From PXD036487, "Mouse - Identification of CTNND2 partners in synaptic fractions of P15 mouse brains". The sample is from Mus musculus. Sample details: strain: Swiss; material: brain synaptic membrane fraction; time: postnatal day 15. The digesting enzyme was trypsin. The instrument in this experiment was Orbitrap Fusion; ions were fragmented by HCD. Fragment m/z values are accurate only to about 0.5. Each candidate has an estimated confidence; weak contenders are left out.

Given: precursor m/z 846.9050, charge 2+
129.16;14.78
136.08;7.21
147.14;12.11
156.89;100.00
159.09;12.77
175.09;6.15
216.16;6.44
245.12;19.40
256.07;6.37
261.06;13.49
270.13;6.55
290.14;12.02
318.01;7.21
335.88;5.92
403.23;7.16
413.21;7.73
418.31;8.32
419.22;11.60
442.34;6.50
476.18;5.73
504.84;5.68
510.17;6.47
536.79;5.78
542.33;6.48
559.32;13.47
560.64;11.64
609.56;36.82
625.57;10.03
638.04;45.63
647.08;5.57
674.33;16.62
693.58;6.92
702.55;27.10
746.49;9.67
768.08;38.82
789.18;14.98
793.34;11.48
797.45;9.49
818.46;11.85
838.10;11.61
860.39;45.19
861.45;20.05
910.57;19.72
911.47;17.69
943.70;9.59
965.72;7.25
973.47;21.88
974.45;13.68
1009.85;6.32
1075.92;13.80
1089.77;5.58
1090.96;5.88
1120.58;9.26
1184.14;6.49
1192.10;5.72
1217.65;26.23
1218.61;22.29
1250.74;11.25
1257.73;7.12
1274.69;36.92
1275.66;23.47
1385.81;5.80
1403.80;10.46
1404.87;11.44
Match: SAMEGPFIADDRGAQK (near certain)
Mods: none | Formula: C71H113N21O25S | Precursor mass error: +1.0 ppm | Explained intensity: 56% | Cleavages seen: 11 of 15 | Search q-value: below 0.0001 | Neutral mass: 1691.795 Da
Assignments:
147.14	y1 +K
403.23	y4 +GAQ
559.32	y5 +R
674.33	y6 +D
860.39	y8 +AD
973.47	y9 +I
1120.58	y10 +F
1217.65	y11 +P
609.56	y11++
1274.69	y12 +G
638.04	y12++
1403.80	y13 +E
702.55	y13++
768.08	y14++ +M
159.09	b2 +SA
290.14	b3 +M
419.22	b4 +E
476.18	b5 +G
129.16	y1-H2O
542.33	y5-NH3
1257.73	y12-NH3
1385.81	y13-H2O
838.10	precursor-H2O++
861.45	y8 M+1
974.45	y9 M+1
1218.61	y11 M+1
1275.66	y12 M+1
1404.87	y13 M+1